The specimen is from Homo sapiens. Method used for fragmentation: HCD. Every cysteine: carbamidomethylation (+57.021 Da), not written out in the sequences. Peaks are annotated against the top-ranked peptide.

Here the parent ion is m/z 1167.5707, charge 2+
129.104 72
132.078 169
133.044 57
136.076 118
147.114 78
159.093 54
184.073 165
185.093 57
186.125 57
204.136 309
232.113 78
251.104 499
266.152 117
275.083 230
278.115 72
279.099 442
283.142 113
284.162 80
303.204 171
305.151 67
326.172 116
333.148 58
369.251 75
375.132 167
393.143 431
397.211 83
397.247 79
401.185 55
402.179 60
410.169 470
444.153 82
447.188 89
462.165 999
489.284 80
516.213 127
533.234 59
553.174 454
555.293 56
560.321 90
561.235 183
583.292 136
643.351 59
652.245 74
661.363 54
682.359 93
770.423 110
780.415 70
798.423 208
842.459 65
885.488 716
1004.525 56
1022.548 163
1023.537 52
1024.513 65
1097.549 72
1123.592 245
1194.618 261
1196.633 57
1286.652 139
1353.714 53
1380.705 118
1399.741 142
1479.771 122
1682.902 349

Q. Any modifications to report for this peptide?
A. No modifications to list.

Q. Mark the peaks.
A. 147.11 is y1, 204.14 is y2, 303.20 is y3, 489.28 is y4, 560.32 is y5, 885.49 is y8, 1022.55 is y9, 1123.59 is y10, 1286.65 is y11, 1399.74 is y12, 1682.90 is y15, 279.10 is b2, 393.14 is b3, 553.17 is b4, 652.25 is b5, 129.10 is y1-H2O, 186.13 is y2-H2O, 770.42 is y7-H2O, 1004.53 is y9-H2O, 375.13 is b3-H2O, 251.10 is a2, 185.09 is int PS, 266.15 is int VPS-H2O, 275.08 is int NC, 278.12 is int YN, 284.16 is int VPS, 326.17 is int PEV, 397.21 is int PEVA, 397.25 is int PSVI, 402.18 is int YTH, 583.29 is int PEVAW, 661.36 is int PSVIYT, 682.36 is int PEVAWV, 133.04 is immonium C(cam), 136.08 is immonium Y, 159.09 is immonium W

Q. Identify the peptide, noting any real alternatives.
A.
1) DYNCVPSVIYTHPEVAWVGK: very strong, 99%

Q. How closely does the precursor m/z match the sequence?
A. theoretical_mz=1167.5648; error=+5.1 ppm.